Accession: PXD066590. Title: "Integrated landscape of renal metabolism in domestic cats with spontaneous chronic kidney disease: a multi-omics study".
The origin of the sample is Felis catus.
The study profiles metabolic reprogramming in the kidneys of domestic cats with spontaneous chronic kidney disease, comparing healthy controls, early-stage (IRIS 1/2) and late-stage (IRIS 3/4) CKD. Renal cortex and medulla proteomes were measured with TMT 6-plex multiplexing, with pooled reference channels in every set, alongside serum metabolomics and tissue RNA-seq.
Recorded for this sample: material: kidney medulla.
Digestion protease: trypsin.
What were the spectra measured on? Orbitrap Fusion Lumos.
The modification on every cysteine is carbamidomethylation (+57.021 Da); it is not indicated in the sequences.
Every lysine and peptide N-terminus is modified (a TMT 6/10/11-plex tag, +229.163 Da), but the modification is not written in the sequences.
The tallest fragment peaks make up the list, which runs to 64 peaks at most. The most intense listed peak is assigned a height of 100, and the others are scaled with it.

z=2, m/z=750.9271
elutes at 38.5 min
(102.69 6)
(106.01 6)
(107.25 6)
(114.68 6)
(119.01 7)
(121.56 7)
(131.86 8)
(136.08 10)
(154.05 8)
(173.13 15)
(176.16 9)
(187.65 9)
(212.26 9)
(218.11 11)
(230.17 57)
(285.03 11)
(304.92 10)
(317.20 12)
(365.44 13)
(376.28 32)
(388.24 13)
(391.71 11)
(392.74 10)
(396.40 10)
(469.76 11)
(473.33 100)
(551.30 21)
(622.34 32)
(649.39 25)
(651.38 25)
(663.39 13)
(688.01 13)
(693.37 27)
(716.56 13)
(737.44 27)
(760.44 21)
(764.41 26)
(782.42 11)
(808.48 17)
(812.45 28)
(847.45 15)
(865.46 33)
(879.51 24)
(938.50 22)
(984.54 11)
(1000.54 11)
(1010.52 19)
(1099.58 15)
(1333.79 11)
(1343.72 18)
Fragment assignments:
136.08 imm(Y)
230.17 intact tag
317.20 b1
376.28 y1
388.24 b2
473.33 y2
551.30 b3
622.34 b4
693.37 b5
737.44 y4
764.41 b6
808.48 y5
847.45 b7-H2O
865.46 b7
879.51 y6
1010.52 b8-H2O
Putative peptide: SAYAAATYPK
ID confidence: 0.99
Close rivals: none found
Mods: only the fixed ones
Molecular formula: C64[13C]8H111N13[15N]2O19
Error: +0.4 ppm
Bond coverage: 9 of 9
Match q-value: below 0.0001
Organism: Felis catus